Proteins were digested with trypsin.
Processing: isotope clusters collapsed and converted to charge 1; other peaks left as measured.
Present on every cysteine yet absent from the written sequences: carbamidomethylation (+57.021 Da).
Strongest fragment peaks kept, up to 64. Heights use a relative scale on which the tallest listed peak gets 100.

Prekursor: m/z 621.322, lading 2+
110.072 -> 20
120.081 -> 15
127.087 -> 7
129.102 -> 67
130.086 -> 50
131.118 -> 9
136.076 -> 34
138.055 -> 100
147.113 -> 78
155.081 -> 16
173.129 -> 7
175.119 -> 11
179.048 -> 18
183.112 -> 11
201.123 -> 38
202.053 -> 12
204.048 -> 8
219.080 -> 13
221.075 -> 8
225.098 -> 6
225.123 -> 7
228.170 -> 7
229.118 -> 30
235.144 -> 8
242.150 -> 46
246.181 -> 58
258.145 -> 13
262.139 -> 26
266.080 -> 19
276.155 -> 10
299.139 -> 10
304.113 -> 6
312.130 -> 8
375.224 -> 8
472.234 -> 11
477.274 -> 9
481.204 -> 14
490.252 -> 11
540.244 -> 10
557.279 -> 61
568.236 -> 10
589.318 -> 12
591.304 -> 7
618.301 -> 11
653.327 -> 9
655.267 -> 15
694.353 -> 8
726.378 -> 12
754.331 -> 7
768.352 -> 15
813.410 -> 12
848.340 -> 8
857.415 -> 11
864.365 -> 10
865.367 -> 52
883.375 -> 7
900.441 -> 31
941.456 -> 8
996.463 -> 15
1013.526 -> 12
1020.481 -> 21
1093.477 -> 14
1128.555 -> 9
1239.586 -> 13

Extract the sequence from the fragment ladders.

For the precursor at m/z 621.322 in charge state 2+, the neutral mass is 1240.629 Da.

y series (read from the C-terminus; start 19.018, water plus a proton):
y1 147.113: +128.095 = K
y2 246.181: +99.068 = V
y4 490.252: +244.071 = a gap that fits D + E, or M(+15.99) + P (order open)
y5 589.318: +99.066 = V
y6 726.378: +137.060 = H
y7 813.410: +87.032 = S
y8 900.441: +87.031 = S
y9 1013.526: +113.085 = L/I
y10 1128.555: +115.029 = D
From the final y ion to the whole peptide (MH+): 113.08 = L/I

b-ion ladder, read starting at the N-terminus, from a single proton (1.007):
b2 229.118: +228.111 = a gap that fits D + L/I, or E + V, or M + P (order open)
b? 653.327: +424.209 = an unread stretch
b? 996.463: +343.136 = an unread stretch
Subtract the last b ion from the whole peptide (MH+, less water): 227.16 = a gap that fits K + V (order open)

These singly charged ions give only part of the sequence: LDLSSHV<gap 244.071>VK. I and L are not distinguished.

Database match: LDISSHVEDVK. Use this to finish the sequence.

The gap of 244.071 is ED, calculated 244.070.
Calculated mass 1240.630 Da; observed 1240.629 Da.

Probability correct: 0.99
What each peak is: 147.113 y1 | 129.102 y1-H2O | 246.181 y2 | 130.086 y1-NH3 | 201.123 a2 | 900.441 y8 | 229.118 b2 | 110.072 imm(H) | 996.463 b9 | 481.204 int. HVED | 1013.526 y9 | 589.318 y5 | 813.410 y7 | 726.378 y6 | 490.252 y4 | 1128.555 y10 | 653.327 b6 | 312.130 int. SSH | 228.170 y2-H2O